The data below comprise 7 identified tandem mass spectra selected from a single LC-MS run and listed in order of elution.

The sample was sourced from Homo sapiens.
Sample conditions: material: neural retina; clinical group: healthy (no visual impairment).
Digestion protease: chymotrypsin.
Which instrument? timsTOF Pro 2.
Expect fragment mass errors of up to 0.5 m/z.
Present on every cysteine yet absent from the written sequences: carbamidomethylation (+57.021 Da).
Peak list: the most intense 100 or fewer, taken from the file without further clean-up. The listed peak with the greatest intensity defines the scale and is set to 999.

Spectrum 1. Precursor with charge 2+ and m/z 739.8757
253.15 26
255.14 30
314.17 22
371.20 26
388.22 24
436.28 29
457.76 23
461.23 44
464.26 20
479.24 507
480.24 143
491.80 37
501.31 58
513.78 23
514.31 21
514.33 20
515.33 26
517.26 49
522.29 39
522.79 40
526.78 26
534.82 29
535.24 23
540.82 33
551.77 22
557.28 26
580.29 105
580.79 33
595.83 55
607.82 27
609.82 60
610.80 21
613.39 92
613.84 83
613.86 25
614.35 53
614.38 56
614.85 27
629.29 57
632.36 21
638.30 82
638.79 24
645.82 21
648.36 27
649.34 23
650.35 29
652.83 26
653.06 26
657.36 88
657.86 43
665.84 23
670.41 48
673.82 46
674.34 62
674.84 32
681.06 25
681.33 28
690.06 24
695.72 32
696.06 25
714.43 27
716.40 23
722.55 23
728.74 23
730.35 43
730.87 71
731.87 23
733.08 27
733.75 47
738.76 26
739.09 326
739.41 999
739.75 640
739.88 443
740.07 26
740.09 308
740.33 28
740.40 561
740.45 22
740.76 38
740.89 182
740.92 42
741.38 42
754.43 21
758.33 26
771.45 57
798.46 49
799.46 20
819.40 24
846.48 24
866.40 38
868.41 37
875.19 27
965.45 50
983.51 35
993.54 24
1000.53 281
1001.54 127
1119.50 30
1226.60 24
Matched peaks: 479.24 = y4+; 1000.53 = b10+; 480.24 = y4+ iso1; 1001.54 = b10+ iso1; 580.29 = y5+; 613.39 = b6+; 657.36 = b13++; 613.84 = b12++; 730.87 = prec-H2O++; 965.45 = y9+; 798.46 = b8+; 670.41 = b7+; 461.23 = y4-H2O+; 866.40 = y8+; 983.51 = b10-NH3+; 681.33 = y6+; 253.15 = y2+; 1226.60 = b12+; 514.31 = b5+; 799.46 = b8+ iso1
Peptide: TQGKVVGQTTPESF (99%)

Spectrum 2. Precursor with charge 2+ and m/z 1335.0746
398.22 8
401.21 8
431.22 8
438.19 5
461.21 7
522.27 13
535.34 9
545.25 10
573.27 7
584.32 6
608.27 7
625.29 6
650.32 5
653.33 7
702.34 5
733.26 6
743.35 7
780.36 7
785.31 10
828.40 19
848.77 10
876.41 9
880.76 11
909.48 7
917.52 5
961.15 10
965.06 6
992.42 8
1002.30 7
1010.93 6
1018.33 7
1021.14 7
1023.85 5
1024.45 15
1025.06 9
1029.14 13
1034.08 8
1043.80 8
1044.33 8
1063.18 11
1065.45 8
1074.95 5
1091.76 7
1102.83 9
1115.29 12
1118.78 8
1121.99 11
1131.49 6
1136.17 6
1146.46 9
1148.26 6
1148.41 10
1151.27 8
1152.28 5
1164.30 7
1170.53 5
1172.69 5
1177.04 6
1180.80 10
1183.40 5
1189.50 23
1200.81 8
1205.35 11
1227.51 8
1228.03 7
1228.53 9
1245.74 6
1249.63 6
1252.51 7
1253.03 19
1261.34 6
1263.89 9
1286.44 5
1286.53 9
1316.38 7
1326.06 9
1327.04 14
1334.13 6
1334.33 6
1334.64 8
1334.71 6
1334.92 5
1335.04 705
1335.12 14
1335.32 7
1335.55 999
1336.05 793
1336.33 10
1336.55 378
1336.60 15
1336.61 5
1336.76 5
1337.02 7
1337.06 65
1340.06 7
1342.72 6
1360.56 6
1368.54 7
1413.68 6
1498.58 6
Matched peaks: 828.40 = b8+; 1024.45 = y9+; 522.27 = y4+; 1326.06 = prec-H2O++; 401.21 = b4+; 1227.51 = y22++; 1368.54 = y12+; 1498.58 = b14-H2O+; 650.32 = y5+; 1172.69 = b11+; 1170.53 = y21++
Peptide: SQNAGQKNQSEEQSEASSEQLDQF (99%)

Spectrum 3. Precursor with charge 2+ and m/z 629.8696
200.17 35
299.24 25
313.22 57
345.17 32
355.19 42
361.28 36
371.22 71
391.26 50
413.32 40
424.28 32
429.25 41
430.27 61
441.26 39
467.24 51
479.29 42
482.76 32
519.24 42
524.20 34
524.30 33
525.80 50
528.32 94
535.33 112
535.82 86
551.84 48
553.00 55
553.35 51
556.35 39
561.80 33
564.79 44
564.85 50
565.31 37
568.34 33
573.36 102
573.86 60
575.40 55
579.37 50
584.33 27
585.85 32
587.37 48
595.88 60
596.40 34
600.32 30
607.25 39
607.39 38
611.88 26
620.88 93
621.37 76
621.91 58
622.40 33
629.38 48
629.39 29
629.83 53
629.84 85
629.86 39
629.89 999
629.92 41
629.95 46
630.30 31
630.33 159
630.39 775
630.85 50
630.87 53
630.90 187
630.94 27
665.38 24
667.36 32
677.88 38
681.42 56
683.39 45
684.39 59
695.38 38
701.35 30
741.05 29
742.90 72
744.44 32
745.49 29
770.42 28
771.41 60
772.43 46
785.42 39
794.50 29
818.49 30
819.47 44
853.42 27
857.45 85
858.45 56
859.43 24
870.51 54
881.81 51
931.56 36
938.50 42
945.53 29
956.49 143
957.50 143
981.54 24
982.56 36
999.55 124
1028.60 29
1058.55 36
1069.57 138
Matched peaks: 999.55 = b9+; 620.88 = prec-H2O++; 684.39 = b6+; 575.40 = y5+; 413.32 = a4+; 441.26 = b4+; 785.42 = b7+; 931.56 = y8+; 361.28 = y3+; 982.56 = b9-NH3+; 200.17 = b2+; 424.28 = b4-NH3+; 667.36 = b6-NH3+; 818.49 = y7+; 981.54 = b9-H2O+
Peptide: KAQLNETLTKL (99%)

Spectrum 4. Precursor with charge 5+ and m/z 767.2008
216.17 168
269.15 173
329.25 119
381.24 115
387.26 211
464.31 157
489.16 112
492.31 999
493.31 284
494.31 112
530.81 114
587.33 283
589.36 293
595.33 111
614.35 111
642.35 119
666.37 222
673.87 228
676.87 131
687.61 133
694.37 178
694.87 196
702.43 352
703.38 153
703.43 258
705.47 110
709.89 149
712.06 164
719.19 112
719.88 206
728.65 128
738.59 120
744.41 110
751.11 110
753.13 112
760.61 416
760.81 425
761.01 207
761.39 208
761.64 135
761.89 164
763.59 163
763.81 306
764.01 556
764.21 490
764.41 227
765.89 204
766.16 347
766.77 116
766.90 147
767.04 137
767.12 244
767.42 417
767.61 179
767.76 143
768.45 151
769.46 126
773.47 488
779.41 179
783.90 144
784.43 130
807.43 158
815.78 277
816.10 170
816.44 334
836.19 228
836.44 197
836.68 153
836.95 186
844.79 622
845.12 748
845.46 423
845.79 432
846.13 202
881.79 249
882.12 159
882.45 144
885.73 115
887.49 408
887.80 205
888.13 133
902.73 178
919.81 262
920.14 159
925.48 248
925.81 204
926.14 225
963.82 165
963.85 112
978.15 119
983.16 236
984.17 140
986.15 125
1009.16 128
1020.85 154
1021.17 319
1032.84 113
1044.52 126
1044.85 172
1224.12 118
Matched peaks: 492.31 = b4+; 845.12 = y23+++; 764.01 = prec-H2O^5; 773.47 = b7+; 887.49 = b8+; 702.43 = b6+; 1021.17 = b19++; 589.36 = b5+; 493.31 = b4+ iso1; 387.26 = b7++; 694.37 = b13++; 269.15 = y2+; 216.17 = b2+; 703.38 = b6+ iso1; 329.25 = b3+
Peptide: SKLYPIANGNNQSPVDIKTSETKHDTSLKPISVSY (99%)

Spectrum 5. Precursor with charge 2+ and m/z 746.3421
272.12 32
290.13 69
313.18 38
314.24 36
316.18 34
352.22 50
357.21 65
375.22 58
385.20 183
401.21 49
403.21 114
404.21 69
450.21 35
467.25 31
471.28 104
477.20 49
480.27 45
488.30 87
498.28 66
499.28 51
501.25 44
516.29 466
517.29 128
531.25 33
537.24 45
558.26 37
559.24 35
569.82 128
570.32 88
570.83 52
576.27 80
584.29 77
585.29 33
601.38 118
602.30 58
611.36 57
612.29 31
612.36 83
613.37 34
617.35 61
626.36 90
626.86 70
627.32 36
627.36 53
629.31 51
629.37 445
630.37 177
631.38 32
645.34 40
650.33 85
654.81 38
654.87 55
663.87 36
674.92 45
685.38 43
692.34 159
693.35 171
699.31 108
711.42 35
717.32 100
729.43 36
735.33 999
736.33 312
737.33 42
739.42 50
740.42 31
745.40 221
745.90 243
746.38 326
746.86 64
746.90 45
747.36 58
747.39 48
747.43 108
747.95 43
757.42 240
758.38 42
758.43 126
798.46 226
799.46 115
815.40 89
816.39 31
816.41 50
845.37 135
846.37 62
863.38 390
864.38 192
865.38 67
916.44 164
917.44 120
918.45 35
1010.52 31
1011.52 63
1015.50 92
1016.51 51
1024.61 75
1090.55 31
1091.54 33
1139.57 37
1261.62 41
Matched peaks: 629.37 = y5+; 863.38 = b9+; 798.46 = y7-NH3+; 864.38 = b9+ iso1; 630.37 = y5+ iso1; 916.44 = y8+; 845.37 = b9-H2O+; 917.44 = y8+ iso1; 799.46 = y7-NH3+ iso1; 717.32 = b8-NH3+; 1015.50 = y9+; 815.40 = y7+; 612.36 = y5-NH3+; 576.27 = b6+; 611.36 = y5-H2O+; 1016.51 = y9+ iso1; 477.20 = b5+; 313.18 = y2+; 558.26 = b6-H2O+; 613.37 = y5-NH3+ iso1; 816.39 = y7+ iso1
Peptide: GSSNMVTGETKSFF (99%)

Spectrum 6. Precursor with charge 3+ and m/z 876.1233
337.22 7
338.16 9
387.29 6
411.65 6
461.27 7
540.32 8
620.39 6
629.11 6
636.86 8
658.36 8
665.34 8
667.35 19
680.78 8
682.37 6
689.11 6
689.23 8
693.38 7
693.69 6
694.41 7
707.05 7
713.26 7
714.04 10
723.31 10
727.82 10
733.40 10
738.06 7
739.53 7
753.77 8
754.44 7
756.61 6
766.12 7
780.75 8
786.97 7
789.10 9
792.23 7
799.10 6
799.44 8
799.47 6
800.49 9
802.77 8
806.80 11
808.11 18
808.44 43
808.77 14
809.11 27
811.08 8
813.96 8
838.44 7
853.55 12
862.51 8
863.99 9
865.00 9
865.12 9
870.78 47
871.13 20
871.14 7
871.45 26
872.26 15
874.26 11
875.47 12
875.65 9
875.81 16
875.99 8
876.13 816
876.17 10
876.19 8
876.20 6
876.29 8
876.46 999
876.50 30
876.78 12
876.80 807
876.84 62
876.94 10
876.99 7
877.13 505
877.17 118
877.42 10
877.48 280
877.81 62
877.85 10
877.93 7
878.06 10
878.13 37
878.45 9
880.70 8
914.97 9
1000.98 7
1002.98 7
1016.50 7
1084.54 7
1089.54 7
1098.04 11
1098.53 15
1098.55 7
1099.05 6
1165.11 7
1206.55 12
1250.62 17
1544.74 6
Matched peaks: 808.44 = b23+++; 871.13 = b16++; 1098.53 = b21++; 806.80 = b15++; 540.32 = b11++; 799.44 = y7+; 665.34 = b7-NH3+; 739.53 = b8+; 682.37 = b7+
Peptide: KGDGPVQGIINFEQKESNGPVKVW (90%)

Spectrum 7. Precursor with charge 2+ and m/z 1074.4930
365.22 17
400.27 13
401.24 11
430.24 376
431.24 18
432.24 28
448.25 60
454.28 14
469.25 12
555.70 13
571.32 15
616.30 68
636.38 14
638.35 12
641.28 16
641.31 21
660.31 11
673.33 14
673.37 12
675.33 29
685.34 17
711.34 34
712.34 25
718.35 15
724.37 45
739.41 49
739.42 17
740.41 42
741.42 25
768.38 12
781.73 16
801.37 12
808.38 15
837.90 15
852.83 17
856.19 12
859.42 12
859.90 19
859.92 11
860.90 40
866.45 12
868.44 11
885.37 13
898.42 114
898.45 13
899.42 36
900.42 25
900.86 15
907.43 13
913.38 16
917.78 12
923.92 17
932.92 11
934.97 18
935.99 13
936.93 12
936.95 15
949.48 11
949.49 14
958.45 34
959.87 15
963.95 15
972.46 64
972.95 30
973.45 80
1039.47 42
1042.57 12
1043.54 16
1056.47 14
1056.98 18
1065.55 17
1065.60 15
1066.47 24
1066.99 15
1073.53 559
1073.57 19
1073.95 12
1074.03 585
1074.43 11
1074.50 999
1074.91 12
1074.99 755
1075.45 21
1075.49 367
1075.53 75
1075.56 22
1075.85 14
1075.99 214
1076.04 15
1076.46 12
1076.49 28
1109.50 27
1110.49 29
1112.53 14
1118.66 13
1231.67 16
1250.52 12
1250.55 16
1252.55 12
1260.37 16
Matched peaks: 430.24 = y4+; 898.42 = y8+; 616.30 = y5+; 972.46 = b20++; 724.37 = b7+; 1039.47 = b11+; 1109.50 = y10+; 431.24 = y4+ iso1; 1250.55 = b13+; 673.33 = y6+; 907.43 = b10-H2O+; 801.37 = y7+; 868.44 = b9+
Peptide: SLHDALSGSGNPNPQGWPGAW (99%)